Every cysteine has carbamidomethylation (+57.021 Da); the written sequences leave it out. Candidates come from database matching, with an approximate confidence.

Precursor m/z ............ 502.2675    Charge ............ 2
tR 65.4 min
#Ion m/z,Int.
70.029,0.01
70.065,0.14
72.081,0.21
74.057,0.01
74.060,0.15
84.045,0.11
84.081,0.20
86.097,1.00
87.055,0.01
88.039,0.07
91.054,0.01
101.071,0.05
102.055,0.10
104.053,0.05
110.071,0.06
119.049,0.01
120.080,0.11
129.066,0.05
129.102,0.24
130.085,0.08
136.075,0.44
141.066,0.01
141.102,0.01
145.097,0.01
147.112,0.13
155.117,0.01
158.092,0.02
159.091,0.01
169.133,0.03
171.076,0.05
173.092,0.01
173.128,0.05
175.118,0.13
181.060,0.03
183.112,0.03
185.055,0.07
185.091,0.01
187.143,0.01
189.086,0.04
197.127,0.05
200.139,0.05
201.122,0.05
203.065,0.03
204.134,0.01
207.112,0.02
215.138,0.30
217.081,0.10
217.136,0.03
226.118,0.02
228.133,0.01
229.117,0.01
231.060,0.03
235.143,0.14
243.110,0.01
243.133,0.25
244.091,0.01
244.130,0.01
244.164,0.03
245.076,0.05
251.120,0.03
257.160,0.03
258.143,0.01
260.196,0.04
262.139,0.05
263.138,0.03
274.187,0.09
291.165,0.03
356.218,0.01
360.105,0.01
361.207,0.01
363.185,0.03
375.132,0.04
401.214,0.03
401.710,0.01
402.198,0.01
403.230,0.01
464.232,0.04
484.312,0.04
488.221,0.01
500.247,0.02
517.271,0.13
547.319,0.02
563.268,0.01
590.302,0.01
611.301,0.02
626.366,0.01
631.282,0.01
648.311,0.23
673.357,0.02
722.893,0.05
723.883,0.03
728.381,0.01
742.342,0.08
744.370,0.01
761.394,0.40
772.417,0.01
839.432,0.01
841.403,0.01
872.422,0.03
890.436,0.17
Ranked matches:
1. IEIMNEVR: 99%
Chemical formula: C42H74N12O14S; Calculated mass: 1002.5168 Da; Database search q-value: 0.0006
Marked peaks: 175.118 y1; 274.187 y2; 403.230 y3; 517.271 y4; 648.311 y5; 761.394 y6; 890.436 y7; 243.133 b2; 356.218 b3; 158.092 y1-17; 257.160 y2-17; 500.247 y4-17; 631.282 y5-17; 744.370 y6-17; 872.422 y7-18; 215.138 a2; 201.122 internal EV-28; 229.117 internal EV; 244.091 internal NE; 375.132 internal MNE; 72.081 V immonium; 84.045 E-18 immonium; 86.097 L/I immonium; 87.055 N immonium; 102.055 E immonium; 104.053 M immonium

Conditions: Derived from Mytilus edulis. Digested with trypsin. Instrument | Q Exactive.